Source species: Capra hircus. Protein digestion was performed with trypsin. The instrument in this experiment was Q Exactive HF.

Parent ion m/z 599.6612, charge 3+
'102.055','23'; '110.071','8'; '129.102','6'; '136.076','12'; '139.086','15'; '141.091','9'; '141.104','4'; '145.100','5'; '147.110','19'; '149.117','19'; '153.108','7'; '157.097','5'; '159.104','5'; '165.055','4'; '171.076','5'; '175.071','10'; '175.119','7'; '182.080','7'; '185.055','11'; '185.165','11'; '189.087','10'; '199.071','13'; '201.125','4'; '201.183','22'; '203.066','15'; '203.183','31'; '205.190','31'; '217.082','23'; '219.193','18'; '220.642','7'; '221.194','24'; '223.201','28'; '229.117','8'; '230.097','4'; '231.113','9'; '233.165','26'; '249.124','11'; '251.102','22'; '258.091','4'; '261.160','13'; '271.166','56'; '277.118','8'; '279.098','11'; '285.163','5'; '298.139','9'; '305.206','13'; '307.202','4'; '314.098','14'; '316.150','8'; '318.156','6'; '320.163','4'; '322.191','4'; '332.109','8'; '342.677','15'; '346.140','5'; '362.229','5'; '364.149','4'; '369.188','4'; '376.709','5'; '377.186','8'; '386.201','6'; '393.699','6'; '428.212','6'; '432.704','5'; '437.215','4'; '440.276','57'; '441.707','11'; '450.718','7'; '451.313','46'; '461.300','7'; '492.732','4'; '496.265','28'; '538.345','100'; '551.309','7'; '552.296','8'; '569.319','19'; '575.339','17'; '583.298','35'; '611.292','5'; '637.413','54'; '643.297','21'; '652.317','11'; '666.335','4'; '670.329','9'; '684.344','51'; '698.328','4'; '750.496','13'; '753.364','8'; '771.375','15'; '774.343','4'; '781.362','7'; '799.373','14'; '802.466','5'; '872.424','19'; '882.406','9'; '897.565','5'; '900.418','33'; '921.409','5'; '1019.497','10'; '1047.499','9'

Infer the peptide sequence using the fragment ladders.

Precursor m/z 599.6612, charge 3+, neutral mass 1795.962 Da.

Series: y; read from: C-terminus; start: water plus a proton (19.018):
y1 451.313: +432.295 = K(+304.21)
y2 538.345: +87.032 = S
y3 637.413: +99.068 = V
y4 750.496: +113.083 = L/I
y5 897.565: +147.069 = F
Beyond the last y ion, up to the whole peptide (MH+): 899.40 = residues not identified by this step

From the N-terminus, the b series, with one proton (1.007) as its origin:
b2 569.319: +568.312 = a gap (could be T + Y, after taking off the terminal +304.21, in either order)
b3 684.344: +115.025 = D
b4 771.375: +87.031 = S
b5 900.418: +129.043 = E

Sequence with mass gaps: [568.312]DSEFLVSK[iTRAQ8plex]. Mass does not tell L from I, so L stands for either.

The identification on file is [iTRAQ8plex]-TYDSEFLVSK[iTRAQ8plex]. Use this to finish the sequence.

- [iTRAQ8plex]-TY: calculated 568.316, observed 568.312
Whole peptide: calculated 1795.982 Da, measured 1795.962.

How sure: good
Fragment ions: immonium E 102.055; immonium Y 136.076; y2-NH3++ 261.160; internal-DSE-H2O 314.098; internal-DSE 332.109; internal-SEF 364.149; y5-H2O++ 440.276; y1+ 451.313; y2+ 538.345; b2-H2O+ 551.309; b2+ 569.319; y3+ 637.413; b3-H2O+ 666.335; b3+ 684.344; y4+ 750.496; b4-H2O+ 753.364; b4+ 771.375; a5+ 872.424; b5-H2O+ 882.406; y5+ 897.565; b5+ 900.418